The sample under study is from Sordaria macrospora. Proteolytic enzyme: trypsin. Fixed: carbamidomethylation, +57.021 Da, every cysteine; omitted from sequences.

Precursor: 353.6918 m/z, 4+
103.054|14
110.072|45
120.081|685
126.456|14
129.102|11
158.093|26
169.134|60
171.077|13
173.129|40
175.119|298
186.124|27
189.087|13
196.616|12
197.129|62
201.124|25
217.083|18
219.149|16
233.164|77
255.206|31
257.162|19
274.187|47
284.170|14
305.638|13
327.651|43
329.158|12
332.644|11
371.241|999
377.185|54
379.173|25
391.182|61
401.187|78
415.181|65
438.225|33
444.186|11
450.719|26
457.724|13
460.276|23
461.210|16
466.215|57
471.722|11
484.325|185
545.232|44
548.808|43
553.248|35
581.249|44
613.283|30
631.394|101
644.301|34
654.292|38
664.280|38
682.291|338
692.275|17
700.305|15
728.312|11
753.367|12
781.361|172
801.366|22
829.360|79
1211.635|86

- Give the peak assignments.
  175.119 (y1 +R) | 274.187 (y2 +V) | 371.241 (y3 +P) | 186.124 (y3 2+) | 484.325 (y4 +I) | 631.394 (y5 +F) | 548.808 (y9 2+) | 1211.635 (y10 +D) | 438.225 (y11 3+ +T) | 201.124 (b2 +VT) | 644.301 (b6) | 781.361 (b7 +H) | 391.182 (b7 2+) | 158.093 (y1-NH3) | 257.162 (y2-NH3) | 173.129 (a2) | 753.367 (a7) | 169.134 (int. PV-CO) | 189.087 (int. TD-CO) | 197.129 (int. PV) | 217.083 (int. TD) | 329.158 (int. DGR) | 444.186 (int. DGRD) | 466.215 (int. GRDH) | 110.072 (imm(H)) | 120.081 (imm(F))

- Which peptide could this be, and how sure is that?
  * VTDGRDHFIPVR, high, 99%

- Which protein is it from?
  Inositol polyphosphate-related phosphatase domain-containing protein (SMACR_02726, A0A8S8ZZU0), residues 722 to 733.

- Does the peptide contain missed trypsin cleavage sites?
  After R5; 1 in total.